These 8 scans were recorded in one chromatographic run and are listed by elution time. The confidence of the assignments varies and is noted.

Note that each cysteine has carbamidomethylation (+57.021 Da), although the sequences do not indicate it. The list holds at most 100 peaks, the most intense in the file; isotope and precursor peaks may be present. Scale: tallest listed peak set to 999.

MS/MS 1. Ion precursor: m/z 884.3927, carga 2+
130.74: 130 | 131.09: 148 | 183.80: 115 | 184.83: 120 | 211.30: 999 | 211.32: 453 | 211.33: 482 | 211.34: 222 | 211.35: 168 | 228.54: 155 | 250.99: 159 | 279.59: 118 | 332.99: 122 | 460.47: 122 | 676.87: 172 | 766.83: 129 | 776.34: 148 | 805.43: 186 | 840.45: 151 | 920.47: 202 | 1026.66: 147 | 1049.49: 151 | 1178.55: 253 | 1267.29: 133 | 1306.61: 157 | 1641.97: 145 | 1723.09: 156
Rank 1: LVAHAGQQDEEGAEDAGA (confidence 90%)
Calculated monoisotopic mass: 1766.7707 Da
Peak labels: 805.43 [b8] | 920.47 [b9] | 1049.49 [b10] | 1178.55 [b11] | 1306.61 [b13] | 766.83 [b15-H2O 2+]

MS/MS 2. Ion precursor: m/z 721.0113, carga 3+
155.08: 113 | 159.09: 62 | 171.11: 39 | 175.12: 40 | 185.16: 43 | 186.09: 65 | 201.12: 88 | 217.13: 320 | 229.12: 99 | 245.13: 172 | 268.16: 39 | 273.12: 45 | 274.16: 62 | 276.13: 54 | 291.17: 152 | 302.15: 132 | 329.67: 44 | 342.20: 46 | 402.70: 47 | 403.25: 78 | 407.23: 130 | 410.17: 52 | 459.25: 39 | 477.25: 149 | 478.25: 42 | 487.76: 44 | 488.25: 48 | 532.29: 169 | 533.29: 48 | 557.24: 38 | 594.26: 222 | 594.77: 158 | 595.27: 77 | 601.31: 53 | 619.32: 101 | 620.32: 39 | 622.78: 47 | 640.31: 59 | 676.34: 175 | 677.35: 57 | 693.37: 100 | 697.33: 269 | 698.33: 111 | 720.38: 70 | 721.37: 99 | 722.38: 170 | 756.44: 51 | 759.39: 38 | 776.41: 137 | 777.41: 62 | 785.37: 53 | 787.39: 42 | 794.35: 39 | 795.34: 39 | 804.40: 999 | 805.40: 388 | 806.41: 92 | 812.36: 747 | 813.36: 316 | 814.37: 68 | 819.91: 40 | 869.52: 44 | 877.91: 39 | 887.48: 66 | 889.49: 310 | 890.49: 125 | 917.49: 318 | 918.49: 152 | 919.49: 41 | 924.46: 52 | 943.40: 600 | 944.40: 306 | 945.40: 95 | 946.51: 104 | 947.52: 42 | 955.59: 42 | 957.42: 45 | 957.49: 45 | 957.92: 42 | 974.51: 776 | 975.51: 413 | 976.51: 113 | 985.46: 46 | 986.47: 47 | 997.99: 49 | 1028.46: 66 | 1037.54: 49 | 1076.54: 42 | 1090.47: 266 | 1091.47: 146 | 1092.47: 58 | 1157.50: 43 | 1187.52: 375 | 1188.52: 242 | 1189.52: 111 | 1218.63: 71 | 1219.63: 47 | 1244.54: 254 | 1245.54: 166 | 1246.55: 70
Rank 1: none found

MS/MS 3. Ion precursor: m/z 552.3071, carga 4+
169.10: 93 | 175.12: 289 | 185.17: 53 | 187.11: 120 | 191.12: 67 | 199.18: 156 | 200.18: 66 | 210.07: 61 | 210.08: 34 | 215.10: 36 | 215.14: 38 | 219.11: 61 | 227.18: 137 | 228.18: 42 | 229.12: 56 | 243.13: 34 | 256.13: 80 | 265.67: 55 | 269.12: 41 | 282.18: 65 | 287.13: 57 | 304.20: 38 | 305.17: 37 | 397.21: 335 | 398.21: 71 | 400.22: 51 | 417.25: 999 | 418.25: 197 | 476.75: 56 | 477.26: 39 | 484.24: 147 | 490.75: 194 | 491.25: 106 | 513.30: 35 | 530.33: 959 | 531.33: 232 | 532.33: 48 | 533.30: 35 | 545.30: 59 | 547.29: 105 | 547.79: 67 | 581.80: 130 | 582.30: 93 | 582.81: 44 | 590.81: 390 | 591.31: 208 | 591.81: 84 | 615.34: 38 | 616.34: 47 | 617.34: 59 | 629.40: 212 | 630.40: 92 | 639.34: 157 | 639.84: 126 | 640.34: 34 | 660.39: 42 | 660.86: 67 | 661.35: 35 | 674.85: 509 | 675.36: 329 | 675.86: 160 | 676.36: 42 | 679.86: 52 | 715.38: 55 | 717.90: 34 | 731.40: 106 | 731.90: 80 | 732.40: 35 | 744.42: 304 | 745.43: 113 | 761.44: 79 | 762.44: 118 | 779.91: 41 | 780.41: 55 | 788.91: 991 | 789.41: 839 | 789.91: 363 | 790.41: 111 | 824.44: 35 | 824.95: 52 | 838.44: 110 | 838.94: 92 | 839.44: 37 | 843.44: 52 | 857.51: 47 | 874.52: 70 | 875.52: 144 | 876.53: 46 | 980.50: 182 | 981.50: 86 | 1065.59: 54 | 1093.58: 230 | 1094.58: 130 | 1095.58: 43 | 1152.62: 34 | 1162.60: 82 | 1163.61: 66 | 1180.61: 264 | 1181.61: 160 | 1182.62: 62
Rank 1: none found

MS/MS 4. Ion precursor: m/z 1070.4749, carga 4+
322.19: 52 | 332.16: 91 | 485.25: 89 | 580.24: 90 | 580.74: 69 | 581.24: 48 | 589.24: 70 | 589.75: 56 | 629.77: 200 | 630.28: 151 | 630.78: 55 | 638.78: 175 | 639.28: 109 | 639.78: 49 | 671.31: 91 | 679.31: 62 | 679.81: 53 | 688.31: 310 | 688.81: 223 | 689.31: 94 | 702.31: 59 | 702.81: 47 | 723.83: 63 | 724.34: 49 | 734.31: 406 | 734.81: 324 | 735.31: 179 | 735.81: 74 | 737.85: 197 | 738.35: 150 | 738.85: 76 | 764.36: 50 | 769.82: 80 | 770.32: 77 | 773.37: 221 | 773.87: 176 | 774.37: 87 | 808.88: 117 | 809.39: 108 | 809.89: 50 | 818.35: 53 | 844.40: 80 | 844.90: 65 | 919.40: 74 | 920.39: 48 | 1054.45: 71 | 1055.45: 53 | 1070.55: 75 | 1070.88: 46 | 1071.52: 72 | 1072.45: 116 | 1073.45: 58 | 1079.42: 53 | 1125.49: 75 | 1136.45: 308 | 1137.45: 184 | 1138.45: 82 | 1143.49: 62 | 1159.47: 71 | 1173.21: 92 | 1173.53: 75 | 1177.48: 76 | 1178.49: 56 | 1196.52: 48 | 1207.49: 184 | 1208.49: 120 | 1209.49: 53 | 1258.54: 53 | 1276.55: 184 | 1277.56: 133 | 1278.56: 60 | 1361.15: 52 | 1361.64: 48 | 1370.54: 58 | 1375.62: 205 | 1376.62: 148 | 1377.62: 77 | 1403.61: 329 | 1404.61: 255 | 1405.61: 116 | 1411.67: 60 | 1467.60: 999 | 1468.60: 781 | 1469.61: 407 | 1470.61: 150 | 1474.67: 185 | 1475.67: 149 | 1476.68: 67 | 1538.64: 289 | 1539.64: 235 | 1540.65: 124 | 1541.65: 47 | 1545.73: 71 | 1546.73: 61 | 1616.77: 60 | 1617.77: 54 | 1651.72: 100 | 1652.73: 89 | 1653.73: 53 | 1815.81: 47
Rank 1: unassigned

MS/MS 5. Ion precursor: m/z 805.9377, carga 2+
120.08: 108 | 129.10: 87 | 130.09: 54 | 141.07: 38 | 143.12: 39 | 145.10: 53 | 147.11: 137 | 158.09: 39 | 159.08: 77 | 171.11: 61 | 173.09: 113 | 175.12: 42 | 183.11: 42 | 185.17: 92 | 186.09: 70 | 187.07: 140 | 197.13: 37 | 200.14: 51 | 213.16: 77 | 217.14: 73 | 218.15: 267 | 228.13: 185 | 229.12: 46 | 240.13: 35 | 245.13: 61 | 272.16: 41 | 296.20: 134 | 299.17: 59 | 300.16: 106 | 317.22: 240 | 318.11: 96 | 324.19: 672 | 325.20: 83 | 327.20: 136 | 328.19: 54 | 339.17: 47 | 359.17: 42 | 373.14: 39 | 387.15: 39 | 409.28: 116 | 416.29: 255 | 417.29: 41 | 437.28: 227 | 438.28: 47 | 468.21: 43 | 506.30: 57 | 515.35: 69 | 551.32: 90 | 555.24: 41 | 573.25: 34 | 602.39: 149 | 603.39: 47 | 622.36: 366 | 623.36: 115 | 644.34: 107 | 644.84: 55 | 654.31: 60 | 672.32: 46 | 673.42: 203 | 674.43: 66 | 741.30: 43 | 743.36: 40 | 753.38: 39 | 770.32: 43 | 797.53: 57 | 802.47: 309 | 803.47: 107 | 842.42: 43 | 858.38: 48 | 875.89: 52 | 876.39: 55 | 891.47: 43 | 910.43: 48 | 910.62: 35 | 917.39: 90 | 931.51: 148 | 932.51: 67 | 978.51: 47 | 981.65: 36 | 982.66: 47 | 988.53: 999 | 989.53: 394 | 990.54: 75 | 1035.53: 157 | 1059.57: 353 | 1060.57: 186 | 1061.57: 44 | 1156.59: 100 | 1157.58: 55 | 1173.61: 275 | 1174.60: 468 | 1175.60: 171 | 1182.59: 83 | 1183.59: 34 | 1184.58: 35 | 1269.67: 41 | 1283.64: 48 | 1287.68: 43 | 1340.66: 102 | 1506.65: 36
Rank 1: no peptide assigned

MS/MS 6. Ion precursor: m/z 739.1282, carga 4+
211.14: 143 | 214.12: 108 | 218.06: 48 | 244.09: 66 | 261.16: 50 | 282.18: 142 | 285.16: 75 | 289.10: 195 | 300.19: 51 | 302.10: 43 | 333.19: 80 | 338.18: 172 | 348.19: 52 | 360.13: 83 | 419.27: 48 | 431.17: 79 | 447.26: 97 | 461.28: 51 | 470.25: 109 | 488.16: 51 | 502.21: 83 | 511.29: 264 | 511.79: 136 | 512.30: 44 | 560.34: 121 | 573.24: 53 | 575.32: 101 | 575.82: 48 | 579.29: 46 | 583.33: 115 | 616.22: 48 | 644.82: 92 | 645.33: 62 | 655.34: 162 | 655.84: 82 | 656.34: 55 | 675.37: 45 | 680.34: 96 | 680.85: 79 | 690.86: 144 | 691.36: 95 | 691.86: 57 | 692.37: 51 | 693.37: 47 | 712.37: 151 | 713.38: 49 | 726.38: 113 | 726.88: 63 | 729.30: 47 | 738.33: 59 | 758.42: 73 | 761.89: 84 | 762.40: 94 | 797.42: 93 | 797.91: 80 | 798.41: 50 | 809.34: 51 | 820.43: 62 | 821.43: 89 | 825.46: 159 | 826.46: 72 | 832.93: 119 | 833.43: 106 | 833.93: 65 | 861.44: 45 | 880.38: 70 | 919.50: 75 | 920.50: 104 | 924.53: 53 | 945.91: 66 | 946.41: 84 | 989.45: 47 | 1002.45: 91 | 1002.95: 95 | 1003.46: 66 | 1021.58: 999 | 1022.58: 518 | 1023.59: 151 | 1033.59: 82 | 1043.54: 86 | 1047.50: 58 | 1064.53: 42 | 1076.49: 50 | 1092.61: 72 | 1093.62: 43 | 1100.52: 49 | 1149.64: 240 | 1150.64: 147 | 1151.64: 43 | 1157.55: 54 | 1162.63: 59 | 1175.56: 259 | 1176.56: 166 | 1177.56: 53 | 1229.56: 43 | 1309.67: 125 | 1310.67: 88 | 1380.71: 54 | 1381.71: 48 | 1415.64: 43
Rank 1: not identified

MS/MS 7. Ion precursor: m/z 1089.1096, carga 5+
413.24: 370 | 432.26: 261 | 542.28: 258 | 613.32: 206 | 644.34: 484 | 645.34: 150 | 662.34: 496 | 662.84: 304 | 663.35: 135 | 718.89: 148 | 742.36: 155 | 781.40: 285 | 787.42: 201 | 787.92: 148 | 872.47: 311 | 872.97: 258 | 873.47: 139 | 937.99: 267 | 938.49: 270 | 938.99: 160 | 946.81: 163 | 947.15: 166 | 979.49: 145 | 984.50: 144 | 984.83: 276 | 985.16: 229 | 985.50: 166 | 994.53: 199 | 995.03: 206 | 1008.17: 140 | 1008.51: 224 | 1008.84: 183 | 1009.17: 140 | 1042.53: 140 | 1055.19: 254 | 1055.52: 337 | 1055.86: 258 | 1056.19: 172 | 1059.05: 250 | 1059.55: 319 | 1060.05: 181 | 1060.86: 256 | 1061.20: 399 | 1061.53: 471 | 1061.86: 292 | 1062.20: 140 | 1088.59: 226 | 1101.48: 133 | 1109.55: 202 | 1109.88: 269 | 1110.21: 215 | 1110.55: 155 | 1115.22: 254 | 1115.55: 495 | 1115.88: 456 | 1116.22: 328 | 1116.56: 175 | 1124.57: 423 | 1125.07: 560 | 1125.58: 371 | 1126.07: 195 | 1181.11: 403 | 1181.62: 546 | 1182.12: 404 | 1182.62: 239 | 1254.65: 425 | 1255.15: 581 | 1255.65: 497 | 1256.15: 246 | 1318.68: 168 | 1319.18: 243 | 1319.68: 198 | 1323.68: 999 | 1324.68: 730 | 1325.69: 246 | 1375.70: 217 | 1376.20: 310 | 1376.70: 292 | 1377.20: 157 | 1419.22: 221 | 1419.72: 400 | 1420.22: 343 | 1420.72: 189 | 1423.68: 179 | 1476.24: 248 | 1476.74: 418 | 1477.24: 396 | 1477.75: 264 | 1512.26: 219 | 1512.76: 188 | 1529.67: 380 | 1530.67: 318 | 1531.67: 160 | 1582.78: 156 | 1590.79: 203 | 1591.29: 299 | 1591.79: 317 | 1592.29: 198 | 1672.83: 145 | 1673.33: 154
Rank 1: unidentified

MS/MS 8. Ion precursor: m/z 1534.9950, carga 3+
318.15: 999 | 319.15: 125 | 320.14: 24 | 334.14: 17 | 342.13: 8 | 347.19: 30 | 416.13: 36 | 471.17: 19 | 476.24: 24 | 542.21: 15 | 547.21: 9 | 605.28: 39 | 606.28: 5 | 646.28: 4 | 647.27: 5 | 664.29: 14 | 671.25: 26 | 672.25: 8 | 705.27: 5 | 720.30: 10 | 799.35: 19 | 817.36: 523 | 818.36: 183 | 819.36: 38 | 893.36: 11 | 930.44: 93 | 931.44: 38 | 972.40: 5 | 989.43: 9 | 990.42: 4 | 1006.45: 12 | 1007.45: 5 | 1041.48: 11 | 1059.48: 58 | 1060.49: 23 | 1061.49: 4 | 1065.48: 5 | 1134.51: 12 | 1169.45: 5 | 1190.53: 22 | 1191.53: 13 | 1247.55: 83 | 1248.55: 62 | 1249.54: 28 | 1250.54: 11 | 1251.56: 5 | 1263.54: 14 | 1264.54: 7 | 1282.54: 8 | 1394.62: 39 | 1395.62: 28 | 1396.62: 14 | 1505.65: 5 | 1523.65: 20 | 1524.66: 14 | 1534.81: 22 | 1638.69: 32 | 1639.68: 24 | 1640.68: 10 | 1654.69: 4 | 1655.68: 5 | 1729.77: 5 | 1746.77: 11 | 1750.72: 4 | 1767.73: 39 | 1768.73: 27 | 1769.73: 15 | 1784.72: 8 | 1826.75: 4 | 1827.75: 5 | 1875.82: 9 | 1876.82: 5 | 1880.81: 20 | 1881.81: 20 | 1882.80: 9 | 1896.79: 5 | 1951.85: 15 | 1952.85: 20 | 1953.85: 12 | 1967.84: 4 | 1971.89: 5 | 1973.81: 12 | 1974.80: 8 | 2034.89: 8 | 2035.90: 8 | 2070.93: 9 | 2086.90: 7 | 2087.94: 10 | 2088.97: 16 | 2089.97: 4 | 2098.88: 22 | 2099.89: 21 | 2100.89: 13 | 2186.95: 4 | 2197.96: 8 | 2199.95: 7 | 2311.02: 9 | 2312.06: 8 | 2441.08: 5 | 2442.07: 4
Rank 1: unknown

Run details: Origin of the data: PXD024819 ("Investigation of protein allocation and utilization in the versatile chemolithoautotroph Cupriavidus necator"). Sample: Cupriavidus necator H16. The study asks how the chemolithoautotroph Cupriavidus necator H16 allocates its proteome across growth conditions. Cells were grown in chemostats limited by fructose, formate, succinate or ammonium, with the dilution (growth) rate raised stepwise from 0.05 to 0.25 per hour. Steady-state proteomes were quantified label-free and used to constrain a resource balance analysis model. Conditions of this sample: strain: H16 (DSM 428); genome: GCA_000009285.2; material: whole cells; setting: chemostat steady state; medium: minimal medium, ammonium limitation (fructose carbon source); dilution rate: 0.25 per hour. Cleavage enzyme: trypsin. The mass spectrometer used was Q Exactive HF, with HCD as the fragmentation method.